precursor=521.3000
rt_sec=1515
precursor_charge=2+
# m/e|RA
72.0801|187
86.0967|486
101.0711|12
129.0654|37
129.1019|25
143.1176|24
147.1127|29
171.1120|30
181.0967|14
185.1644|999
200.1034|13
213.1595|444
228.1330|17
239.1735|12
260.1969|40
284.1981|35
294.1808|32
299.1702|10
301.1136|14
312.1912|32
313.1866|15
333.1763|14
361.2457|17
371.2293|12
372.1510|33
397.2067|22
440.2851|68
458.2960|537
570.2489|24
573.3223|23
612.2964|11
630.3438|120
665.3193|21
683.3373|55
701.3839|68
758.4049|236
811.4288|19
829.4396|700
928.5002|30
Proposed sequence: LVAGAGDPTLK
Confidence: 0.99
Other possibilities: nothing close
Molecular formula: C46H80N12O15
Calculated monoisotopic mass: 1040.5866 Da
Precursor error: -1.1 ppm
Explained intensity: 95%
Bonds covered: 10 of 10
From protein: homogentisate 1,2-dioxygenase (SMACR_00712, A0A8S8ZWT7)
Protein's organism: Sordaria macrospora
Precursor neutral mass: 1040.585 Da
Order not fixed by the main ion series: none
Assigned peaks: imm(V) = 72.0801 | imm(L/I) = 86.0967 | internal AG-CO = 101.0711 | internal AG = 129.0654 | y1-H2O = 129.1019 | internal VA-CO = 143.1176 | y1 = 147.1127 | internal VA = 171.1120 | a2 = 185.1644 | internal AGA = 200.1034 | b2 = 213.1595 | internal VAG = 228.1330 | y2 = 260.1969 | b3 = 284.1981 | internal PTL-H2O = 294.1808 | internal VAGA = 299.1702 | internal GAGD = 301.1136 | internal PTL = 312.1912 | y3 = 361.2457 | y4-H2O = 440.2851 | y4 = 458.2960 | y5 = 573.3223 | y6 = 630.3438 | y7 = 701.3839 | y8 = 758.4049 | y9-H2O = 811.4288 | y9 = 829.4396 | y10 = 928.5002

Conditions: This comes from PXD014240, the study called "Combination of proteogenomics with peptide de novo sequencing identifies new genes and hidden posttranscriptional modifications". Species sampled: Sordaria macrospora. The sample: strain: R19027 (wild type); genotype: wild type; genome: PRJNA391581; material: mycelium; time: 7 days; medium: BMM liquid medium; method: trypsin digestion, pH 8. Enzyme: trypsin.